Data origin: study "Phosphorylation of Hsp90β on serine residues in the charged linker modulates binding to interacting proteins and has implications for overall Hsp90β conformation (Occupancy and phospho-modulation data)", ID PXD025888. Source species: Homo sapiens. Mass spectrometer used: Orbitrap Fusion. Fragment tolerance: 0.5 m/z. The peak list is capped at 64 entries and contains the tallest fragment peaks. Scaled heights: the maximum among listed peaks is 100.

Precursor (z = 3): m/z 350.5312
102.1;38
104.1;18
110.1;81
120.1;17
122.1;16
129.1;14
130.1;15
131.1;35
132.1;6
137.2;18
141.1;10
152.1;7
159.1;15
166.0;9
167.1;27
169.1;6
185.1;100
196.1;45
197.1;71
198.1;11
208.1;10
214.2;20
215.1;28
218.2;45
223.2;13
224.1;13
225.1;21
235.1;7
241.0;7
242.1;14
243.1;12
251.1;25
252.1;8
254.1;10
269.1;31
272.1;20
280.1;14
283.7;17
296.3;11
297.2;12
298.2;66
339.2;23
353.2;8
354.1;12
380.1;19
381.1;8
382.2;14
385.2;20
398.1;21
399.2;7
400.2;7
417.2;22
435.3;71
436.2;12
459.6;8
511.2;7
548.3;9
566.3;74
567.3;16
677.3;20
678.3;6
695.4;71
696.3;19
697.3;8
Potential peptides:
  LQLEMHLR[Label:13C(6)15N(4)], 0.99
Precursor error: -0.9 ppm
Share of listed intensity explained: 49%
Cleavages seen: 6 of 7
Protein match: Kinesin-like protein KIF20A (KIF20A, O95235)
Protein's organism: Homo sapiens
Observed mass: 1048.572 Da
Residues whose order the peaks leave open: L1-Q2
Fragment matches: 185.1: y(1), 110.1: imm. H, 566.3: y(4), 435.3: y(3), 695.4: y(5), 298.2: y(2), 218.2: y(3)++, 167.1: y(1)-H2O, 417.2: y(3)-H2O, 225.1: b(2)-NH3, 214.2: a(2), 696.3: y(5) isotope, 104.1: imm. M, 283.7: y(4)++, 567.3: y(4) isotope, 242.1: b(2), 224.1: b(2)-H2O, 436.2: y(3) isotope